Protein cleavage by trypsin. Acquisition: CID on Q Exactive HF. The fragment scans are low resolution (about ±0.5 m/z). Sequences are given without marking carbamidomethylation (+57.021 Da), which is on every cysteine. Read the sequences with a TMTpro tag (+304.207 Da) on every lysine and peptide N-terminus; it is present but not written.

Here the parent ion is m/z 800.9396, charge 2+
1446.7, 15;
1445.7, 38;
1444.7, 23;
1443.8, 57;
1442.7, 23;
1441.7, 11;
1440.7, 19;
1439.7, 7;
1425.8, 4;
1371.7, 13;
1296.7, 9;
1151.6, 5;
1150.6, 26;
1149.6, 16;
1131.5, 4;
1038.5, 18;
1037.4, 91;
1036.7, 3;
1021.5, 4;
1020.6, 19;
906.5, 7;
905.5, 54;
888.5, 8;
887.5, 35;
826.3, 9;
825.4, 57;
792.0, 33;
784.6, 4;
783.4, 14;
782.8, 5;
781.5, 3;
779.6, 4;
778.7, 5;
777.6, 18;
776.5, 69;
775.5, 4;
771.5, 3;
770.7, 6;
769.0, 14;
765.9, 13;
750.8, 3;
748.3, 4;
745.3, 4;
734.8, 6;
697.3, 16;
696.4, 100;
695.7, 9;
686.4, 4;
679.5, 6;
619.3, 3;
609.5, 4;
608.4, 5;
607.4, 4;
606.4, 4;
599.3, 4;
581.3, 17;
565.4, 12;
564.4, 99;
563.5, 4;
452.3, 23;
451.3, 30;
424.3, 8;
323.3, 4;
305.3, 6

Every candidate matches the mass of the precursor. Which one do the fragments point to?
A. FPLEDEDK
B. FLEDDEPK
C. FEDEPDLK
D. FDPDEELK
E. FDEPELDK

The peptide is FEDEPDLK (C). Matching the b and y ions to the spectrum gives 6 for A, 7 for B, 13 for C, 7 for D and 7 for E.

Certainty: near certain
Ion assignments: y1 +K = 451.3; y2 +L = 564.4; y3 +D = 679.5; y4 +P = 776.5; y5 +E = 905.5; y6 +D = 1020.6; y7 +E = 1149.6; b1 +F = 452.3; b2 +E = 581.3; b3 +D = 696.4; b4 +E = 825.4; b6 +PD = 1037.4; b7 +L = 1150.6; y7-H2O = 1131.5; a1 = 424.3; precursor-H2O 2+ = 792.0; y2 13C = 565.4; b3 13C = 697.3; y4 13C = 777.6; b4 13C = 826.3; y5 13C = 906.5; y6 13C = 1021.5; b6 13C = 1038.5; b7 13C = 1151.6